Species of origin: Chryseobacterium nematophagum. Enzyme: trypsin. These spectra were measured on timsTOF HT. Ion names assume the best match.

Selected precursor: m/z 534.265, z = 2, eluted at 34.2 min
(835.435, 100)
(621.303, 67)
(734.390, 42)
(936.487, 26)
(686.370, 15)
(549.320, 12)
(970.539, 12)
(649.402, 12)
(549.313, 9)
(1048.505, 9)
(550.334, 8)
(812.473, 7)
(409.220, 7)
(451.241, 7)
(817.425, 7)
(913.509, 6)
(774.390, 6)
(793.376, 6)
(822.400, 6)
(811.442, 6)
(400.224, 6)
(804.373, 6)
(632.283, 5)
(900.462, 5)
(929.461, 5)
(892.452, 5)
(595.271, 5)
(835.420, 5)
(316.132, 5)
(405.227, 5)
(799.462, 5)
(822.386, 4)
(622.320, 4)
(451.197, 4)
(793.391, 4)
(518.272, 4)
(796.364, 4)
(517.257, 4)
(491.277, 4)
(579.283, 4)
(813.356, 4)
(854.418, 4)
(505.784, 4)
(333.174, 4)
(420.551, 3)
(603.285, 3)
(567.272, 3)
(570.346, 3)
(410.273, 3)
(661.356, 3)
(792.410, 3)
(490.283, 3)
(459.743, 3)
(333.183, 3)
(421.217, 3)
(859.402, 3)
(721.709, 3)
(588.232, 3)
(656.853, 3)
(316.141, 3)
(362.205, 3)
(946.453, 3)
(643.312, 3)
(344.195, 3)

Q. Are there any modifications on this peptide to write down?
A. No, none to report.

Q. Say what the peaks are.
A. 316.13: b(3)-H2O+, 405.23: y(3)+, 409.22: y(7)-H2O++, 459.74: y(8)-H2O++, 603.29: y(5)-H2O+, 621.30: y(5)+, 734.39: y(6)+, 817.43: y(7)-H2O+, 835.44: y(7)+, 936.49: y(8)+

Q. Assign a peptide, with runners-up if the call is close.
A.
  MTTLSEVMR, probability 99%

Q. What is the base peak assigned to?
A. Identity of m/z 835.435: y(7)+ - the last 7 residues (TLSEVMR), charge 1+.

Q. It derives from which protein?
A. Phosphoribosylpyrophosphate synthetase (D1631_03845, A0A3M7TE17), residues 10 to 18 (shared; other genes: 1).

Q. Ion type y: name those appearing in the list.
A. y3, y5, y6, y7 and y8.

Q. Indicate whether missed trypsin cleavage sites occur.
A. Zero missed sites.